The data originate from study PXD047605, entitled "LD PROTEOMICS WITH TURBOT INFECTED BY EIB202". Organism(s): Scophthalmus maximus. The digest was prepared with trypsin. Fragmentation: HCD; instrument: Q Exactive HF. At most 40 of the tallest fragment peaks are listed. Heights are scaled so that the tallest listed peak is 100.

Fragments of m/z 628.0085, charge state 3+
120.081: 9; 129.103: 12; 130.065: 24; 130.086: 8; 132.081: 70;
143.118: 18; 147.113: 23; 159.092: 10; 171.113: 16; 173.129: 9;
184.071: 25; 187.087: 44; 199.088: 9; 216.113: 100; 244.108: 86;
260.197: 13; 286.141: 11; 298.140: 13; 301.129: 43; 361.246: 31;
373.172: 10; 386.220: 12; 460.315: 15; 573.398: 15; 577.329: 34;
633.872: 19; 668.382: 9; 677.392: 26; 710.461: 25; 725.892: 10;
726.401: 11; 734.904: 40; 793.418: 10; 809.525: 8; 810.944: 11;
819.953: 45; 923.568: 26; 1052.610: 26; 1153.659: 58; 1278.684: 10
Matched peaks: 129.10 = y(1)-H2O, 130.09 = y(1)-NH3, 143.12 = int GL-CO, 147.11 = y(1), 159.09 = W immonium, 171.11 = int GL, 216.11 = a(2), 244.11 = b(2), 260.20 = y(2), 286.14 = int GLD, 301.13 = b(3), 361.25 = y(3), 373.17 = int GLDS, 460.32 = y(4), 573.40 = y(5), 577.33 = y(10) 2+, 633.87 = y(11) 2+, 668.38 = y(12)-H2O 2+, 677.39 = y(12) 2+, 710.46 = y(6), 725.89 = y(13)-H2O 2+, 726.40 = y(13)-H2O 2+ M+1, 734.90 = y(13) 2+, 809.53 = y(7), 810.94 = y(15)-H2O 2+, 819.95 = y(15) 2+, 923.57 = y(8), 1052.61 = y(9), 1153.66 = y(10)
Top candidate: GWGLDSLTENVHLVTLK (prob. 99%)
Mods: none; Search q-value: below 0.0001